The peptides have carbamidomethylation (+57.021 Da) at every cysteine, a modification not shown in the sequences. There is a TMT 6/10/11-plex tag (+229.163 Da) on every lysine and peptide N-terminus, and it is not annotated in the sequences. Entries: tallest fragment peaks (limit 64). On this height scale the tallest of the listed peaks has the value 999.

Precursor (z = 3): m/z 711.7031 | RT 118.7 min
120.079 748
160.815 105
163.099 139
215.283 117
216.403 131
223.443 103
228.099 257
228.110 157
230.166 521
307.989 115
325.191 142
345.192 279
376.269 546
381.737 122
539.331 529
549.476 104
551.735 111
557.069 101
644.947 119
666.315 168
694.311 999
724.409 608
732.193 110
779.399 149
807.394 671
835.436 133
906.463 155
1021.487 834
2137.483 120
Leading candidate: N[+0.9840]DSFIVDLFQGQYK
ID confidence: very strong, 99%
Modified residues: deamidation on N1 | Chemical formula: C93[13C]8H151N19[15N]2O29 | Precursor error: -15.0 ppm | Share of listed intensity explained: 76% | Protein match: Ubiquitin carboxyl-terminal hydrolase 19 (Usp19, Q3UJD6) | Protein positions: 680-693 | Organism: Mus musculus
Assigned peaks:
120.079 748 imm F
160.815 105 none
163.099 139 none
215.283 117 none
216.403 131 none
223.443 103 none
228.099 257 none
228.110 157 none
230.166 521 tag ion
307.989 115 none
325.191 142 none
345.192 279 b1
376.269 546 y1
381.737 122 none
539.331 529 y2
549.476 104 none
551.735 111 none
557.069 101 none
644.947 119 none
666.315 168 a4
694.311 999 b4
724.409 608 y4
732.193 110 none
779.399 149 a5
807.394 671 b5
835.436 133 y5-17
906.463 155 b6
1021.487 834 b7
2137.483 120 none

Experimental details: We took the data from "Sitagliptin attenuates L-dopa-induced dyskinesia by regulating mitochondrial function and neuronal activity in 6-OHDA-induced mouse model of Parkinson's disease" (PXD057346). The sample was prepared from Mus musculus. The sample: run type: fraction series; material: striatum; mixed conditions: vehicle + L-dopa and sitagliptin + L-dopa; fraction: fraction 05. Enzyme used for proteolysis: trypsin. How were the spectra acquired? On Orbitrap Exploris 240, using HCD.